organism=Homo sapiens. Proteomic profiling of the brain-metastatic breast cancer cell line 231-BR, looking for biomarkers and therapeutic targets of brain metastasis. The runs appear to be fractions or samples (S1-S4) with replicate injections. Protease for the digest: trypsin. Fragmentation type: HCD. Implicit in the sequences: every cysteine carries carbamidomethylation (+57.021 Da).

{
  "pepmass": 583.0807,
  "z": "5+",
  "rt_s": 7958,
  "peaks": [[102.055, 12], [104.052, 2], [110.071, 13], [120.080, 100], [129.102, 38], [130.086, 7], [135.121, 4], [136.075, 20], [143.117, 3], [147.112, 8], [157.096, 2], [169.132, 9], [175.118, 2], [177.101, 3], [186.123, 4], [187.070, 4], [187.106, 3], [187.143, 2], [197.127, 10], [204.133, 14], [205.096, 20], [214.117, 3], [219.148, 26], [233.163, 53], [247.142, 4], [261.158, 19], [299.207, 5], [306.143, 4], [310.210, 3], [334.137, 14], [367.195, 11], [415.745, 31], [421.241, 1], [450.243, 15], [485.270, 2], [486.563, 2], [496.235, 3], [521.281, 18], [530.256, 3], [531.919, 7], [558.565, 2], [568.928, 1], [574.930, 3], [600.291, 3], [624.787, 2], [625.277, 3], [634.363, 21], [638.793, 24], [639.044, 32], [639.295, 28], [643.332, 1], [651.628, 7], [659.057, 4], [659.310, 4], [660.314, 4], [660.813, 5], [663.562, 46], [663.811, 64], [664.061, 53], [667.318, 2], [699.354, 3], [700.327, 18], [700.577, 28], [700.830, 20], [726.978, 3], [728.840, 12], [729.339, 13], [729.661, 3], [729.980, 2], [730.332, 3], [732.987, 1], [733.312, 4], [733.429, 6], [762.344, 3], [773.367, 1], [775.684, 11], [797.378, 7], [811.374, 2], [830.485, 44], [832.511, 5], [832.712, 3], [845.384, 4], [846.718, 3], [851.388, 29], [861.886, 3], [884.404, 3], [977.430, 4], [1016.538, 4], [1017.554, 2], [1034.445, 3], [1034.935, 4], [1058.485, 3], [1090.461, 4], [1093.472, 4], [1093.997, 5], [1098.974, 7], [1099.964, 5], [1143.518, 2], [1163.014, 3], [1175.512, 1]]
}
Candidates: not identified
Observed mass: 2910.367 Da